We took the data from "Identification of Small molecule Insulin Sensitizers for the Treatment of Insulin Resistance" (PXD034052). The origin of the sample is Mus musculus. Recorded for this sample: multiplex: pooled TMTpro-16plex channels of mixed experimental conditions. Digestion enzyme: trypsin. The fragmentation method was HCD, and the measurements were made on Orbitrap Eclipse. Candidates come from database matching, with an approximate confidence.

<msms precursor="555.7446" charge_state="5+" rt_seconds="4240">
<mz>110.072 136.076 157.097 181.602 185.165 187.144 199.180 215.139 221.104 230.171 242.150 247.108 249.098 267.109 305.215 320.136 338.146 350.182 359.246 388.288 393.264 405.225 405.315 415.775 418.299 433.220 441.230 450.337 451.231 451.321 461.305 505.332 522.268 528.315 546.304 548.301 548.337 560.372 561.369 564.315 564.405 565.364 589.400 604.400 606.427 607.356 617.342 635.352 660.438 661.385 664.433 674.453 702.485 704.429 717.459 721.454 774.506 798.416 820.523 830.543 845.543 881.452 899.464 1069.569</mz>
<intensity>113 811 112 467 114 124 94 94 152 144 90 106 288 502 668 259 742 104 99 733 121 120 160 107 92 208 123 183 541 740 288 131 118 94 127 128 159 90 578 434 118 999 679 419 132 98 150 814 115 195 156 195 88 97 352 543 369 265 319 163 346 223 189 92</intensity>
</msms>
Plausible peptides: {"EHALLAYTLGVK[+304.2071]QLIVGVNK[+304.2071]": "99%"}
Mods: a TMTpro tag on K12 and a TMTpro tag on K20
Molecular formula: C116[13C]14H218N28[15N]4O33
Mass error: +5.4 ppm
Cleavages seen: 13 of 19
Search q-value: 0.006
Order taken from the database: E1-H2, L9-G10, V11-I15
Fragment ions:
451.32  y1
565.36  y2
664.43  y3
721.45  y4
820.52  y5
267.11  b2
338.15  b3
451.23  b4
564.32  b5
635.35  b6
798.42  b7
899.46  b8
1069.57  b10
704.43  b17+++
548.34  y2-NH3
249.10  b2-H2O
320.14  b3-H2O
433.22  b4-H2O
546.30  b5-H2O
617.34  b6-H2O
881.45  b8-H2O
441.23  b8-H2O++
607.36  a6
157.10  internal GV
187.14  internal TL-CO
215.14  internal TL
242.15  internal QL
561.37  internal K[+304.2071]Q
589.40  internal GVK[+304.2071]
660.44  internal VK[+304.2071]Q
674.45  internal K[+304.2071]QL
702.49  internal LGVK[+304.2071]
717.46  internal GVK[+304.2071]Q
110.07  H immonium
136.08  Y immonium
305.22  cleaved tag